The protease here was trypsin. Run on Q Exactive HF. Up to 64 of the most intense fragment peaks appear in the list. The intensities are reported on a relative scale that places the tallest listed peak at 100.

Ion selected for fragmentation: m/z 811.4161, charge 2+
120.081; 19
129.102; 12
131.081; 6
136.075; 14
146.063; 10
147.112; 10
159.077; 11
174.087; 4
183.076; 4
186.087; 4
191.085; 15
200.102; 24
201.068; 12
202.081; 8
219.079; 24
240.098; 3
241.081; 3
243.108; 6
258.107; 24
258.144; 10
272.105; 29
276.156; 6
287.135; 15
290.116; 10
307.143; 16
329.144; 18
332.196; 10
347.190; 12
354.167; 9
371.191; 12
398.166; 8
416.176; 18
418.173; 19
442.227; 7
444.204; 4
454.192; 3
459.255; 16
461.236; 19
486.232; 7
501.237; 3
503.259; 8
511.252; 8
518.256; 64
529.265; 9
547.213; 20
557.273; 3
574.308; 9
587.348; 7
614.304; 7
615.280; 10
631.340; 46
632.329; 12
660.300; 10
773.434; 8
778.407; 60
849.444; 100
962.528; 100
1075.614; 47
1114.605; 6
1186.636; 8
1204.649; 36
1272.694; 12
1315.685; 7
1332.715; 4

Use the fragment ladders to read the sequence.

Precursor record: m/z 811.4161 | charge 2+ | neutral mass 1620.818 Da.

y ladder as read from the C-terminus, with water plus a proton (19.018) as the base:
y1 147.112: +128.094 = K
y2 276.156: +129.044 = E
y3 347.190: +71.034 = A
y4 461.236: +114.046 = N
y5 518.256: +57.020 = G
y6 631.340: +113.084 = L/I
y7 778.407: +147.067 = F
y8 849.444: +71.037 = A
y9 962.528: +113.084 = L/I
y10 1075.614: +113.086 = L/I
y11 1204.649: +129.035 = E
y12 1332.715: +128.066 = Q
Remaining mass between the last y ion and MH+: 289.11 = an unresolved gap

b ladder from the N-terminus, baseline proton = 1.007:
b2 219.079: +218.072 = a gap that may be A + M(+15.99), or M + S (this step gives no order)
b3 290.116: +71.037 = A
b4 418.173: +128.057 = Q
b5 547.213: +129.040 = E
b6 660.300: +113.087 = L/I

From these steps alone: (218.072 Da)AQELLAFLGNAEK. L stands for leucine or isoleucine, which have the same mass.

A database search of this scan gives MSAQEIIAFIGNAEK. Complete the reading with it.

MS weighs 218.073, for the gap of 218.072.
Total: 1620.818 Da calculated, 1620.818 Da from the precursor.

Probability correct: 99%
Peak annotations: imm F at 120.081, y1-18 at 129.102, int SA-28 at 131.081, y1 at 147.112, int SA at 159.077, int NA at 186.087, a2 at 191.085, int AQ at 200.102, b2-18 at 201.068, b2 at 219.079, int QE-18 at 240.098, int GNA at 243.108, int QE at 258.107, y2-18 at 258.144, b3-18 at 272.105, y2 at 276.156, int SAQ at 287.135, b3 at 290.116, int AQE at 329.144, int IAF at 332.196, y3 at 347.190, int QEI at 371.191, int SAQE at 416.176, b4 at 418.173, int AQEI at 442.227, y4-17 at 444.204, y4 at 461.236, y5 at 518.256, b5 at 547.213, y6 at 631.340, b6 at 660.300, y7 at 778.407, y8 at 849.444, y9 at 962.528, y10 at 1075.614, y11-18 at 1186.636, y11 at 1204.649, y12-17 at 1315.685, y12 at 1332.715